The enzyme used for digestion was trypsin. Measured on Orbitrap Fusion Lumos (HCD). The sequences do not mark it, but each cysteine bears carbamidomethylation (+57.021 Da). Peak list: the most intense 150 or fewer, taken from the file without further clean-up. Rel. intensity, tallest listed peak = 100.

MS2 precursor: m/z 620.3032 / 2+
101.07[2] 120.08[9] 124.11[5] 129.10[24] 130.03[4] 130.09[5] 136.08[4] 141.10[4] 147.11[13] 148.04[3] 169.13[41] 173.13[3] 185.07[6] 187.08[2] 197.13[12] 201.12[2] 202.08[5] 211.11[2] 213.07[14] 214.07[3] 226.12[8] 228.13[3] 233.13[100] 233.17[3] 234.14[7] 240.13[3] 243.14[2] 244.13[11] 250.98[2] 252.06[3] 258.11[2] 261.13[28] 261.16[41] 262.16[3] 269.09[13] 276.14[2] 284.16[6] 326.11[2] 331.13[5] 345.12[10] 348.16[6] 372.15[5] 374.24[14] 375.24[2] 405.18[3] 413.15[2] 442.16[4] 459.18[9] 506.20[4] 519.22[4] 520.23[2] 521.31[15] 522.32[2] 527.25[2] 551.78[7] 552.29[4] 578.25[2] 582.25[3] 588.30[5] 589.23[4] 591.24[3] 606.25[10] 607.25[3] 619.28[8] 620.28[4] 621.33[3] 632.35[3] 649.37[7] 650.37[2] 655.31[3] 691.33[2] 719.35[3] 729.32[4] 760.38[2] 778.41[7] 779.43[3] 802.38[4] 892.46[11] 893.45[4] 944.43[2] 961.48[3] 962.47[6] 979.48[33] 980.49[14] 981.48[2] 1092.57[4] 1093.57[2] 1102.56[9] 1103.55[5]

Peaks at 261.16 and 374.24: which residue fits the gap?
The distance between the peaks is 113.08, which fits the residue mass of leucine or isoleucine (L/I), 113.08.

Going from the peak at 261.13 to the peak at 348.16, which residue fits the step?
The peaks are 87.03 apart, matching serine (S) with residue mass 87.03.

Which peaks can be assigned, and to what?
101.07 Q immonium, 120.08 F immonium, 129.10 y(1)-H2O, 130.09 y(1)-NH3, 147.11 y(1), 173.13 int LS-CO, 197.13 b(2)-CH4SO, 201.12 int LS, 202.08 int SN, 228.13 int IN, 233.13 a(2), 234.14 a(2) 13C, 243.14 y(2)-H2O, 244.13 y(2)-NH3, 258.11 int EQ, 261.13 b(2), 261.16 y(2), 262.16 y(2) 13C, 276.14 int QF, 284.16 b(3)-CH4SO, 331.13 int SNE, 348.16 b(3), 372.15 int NEQ, 374.24 y(3), 405.18 int EQF, 459.18 int SNEQ, 519.22 int NEQF, 521.31 y(4), 527.25 b(5)-CH4SO, 588.30 prec-CH4SO^2, 591.24 b(5), 632.35 y(5)-NH3, 649.37 y(5), 650.37 y(5) 13C, 655.31 b(6)-CH4SO, 778.41 y(6), 802.38 b(7)-CH4SO, 892.46 y(7), 961.48 y(8)-H2O, 962.47 y(8)-NH3, 979.48 y(8), 980.49 y(8) 13C, 1092.57 y(9), 1093.57 y(9) 13C

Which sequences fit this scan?
- M(+15.99)LSNEQFINK | 99%

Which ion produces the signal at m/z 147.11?
m/z 147.11 is y(1): the last residue (K), charge 1+.

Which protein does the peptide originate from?
Merozoite surface protein MSA180 (PF3D7_1014100, Q8IJQ4), residues 1224 to 1233.

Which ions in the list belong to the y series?
y1, y2, y3, y4, y5, y6, y7, y8 and y9.

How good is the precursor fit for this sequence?
Calculation gives m/z 620.3055, hence an error of -3.8 ppm.